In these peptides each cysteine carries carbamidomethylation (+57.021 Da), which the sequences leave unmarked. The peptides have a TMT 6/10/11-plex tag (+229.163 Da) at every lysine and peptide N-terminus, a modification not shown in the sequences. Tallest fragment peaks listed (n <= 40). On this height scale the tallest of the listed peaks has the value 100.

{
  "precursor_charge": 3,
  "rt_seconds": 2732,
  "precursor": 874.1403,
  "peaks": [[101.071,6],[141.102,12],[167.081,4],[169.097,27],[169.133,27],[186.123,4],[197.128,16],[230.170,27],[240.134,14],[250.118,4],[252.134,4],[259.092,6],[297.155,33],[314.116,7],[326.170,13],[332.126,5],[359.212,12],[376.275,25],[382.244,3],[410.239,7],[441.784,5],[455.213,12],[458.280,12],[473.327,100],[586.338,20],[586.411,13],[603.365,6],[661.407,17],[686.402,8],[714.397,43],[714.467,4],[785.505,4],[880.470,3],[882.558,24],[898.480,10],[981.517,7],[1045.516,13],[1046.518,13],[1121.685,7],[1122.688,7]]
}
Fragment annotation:
ion	m/z
y1 +K	376.275
y2 +P	473.327
y3 +L	586.411
y4 +Q	714.467
y5 +A	785.505
y6 +P	882.558
y6++	441.784
y9 +PAA	1121.685
b1 +E	359.212
b2 +V	458.280
b3 +Q	586.338
b4 +Q	714.397
b6 +PS	898.480
b7 +M(ox)	1045.516
b6-H2O	880.470
b7-CH4SO	981.517
a4	686.402
int. PA-CO	141.102
int. PA	169.097
int. PV-CO	169.133
int. PV	197.128
int. PAA	240.134
int. EE	259.092
int. PAQ	297.155
int. PSM(ox)-H2O	314.116
int. PVE	326.170
int. PSM(ox)	332.126
int. PAQL	410.239
int. PVEE	455.213
Q immonium	101.071
intact tag	230.170
b7 M+1	1046.518
y9 M+1	1122.688
Putative peptide: EVQQPSM(ox)PVEEPAAPAQLPK - very high, 99%
Theoretical neutral mass: 2619.3984 Da; Precursor error: +0.3 ppm; Cleavages seen: 13 of 19; Source protein: Hematopoietic lineage cell-specific protein (Hcls1, P49710); Position in protein: 277-296; Organism: Mus musculus

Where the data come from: The sample was prepared from Mus musculus. The sample: material: CD4+ T cell blasts; extract: streptavidin affinity purification; mixed: p110δ-AviTag vs control pull-down, unstimulated vs TCR-stimulated. Cleaved with trypsin. Fragmentation was carried out by HCD, with Q Exactive Plus as the instrument.